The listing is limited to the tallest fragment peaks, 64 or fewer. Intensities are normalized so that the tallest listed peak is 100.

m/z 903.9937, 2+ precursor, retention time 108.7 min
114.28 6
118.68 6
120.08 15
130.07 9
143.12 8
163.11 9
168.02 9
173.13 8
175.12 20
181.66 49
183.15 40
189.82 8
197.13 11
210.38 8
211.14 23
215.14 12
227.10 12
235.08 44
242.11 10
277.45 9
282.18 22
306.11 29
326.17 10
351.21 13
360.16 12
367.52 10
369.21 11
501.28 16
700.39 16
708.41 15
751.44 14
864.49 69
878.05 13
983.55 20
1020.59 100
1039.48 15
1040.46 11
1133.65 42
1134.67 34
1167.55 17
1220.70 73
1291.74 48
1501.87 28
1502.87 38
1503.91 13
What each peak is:
  120.08 Imm-F
  175.12 y1
  183.15 internal PI-CO
  211.14 internal PI
  235.08 b2
  242.11 b3-CH4SO
  282.18 internal API
  306.11 b3
  369.21 internal PIAS
  708.41 y6
  751.44 y15++
  864.49 y8
  1020.59 y10
  1220.70 y12
  1291.74 y13
  1501.87 y15
  1502.87 y15 isotope
Shortlist:
  SM(ox)APIASLGVGVFTTALR (firm)
Modifications: oxidation on M2; Elemental formula: C80H135N21O24S; Calculated monoisotopic mass: 1805.9710 Da; Matched intensity: 60%; Bond coverage: 8 of 17; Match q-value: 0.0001; Source protein: Porphobilinogen deaminase (hemC, P9WMP3); Protein positions: 42-59; Species: Mycobacterium tuberculosis; Precursor neutral mass: 1805.973 Da; Residues the ladder does not order: S1-M2, P4-I5, S7-L8, G9-V10, G11-V12, F13-L17

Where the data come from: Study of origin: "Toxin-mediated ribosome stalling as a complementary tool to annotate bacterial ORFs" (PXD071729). Sample from Mycobacterium tuberculosis H37Rv. Cultures induced with anhydrotetracycline 36 h, labelled with azidohomoalanine 12 h; newly synthesized proteins captured on alkyne click-chemistry resin, on-column trypsin digestion; label-free LC-MS/MS on Orbitrap Eclipse. Proteins were cut into peptides with trypsin. Spectra were acquired on Orbitrap Eclipse.